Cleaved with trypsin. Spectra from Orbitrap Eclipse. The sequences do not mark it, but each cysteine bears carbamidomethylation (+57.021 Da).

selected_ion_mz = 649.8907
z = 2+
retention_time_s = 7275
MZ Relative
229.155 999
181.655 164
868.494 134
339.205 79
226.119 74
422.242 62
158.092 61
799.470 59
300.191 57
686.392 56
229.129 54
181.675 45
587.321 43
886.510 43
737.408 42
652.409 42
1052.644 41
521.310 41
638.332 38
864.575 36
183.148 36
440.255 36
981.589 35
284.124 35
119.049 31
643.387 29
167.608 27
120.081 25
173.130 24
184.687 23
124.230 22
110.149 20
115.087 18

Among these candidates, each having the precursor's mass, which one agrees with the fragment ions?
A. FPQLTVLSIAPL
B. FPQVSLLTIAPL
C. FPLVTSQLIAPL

The answer is A.

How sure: almost certain
Peaks accounted for: y2 at 229.155, y3 at 300.191, b5 at 587.321, b6 at 686.392, b7 at 799.470, b8 at 886.510, b8-18 at 868.494, b9-18 at 981.589, int. PQ at 226.119, int. PQL at 339.205, int. PQLT at 440.255, immonium F at 120.081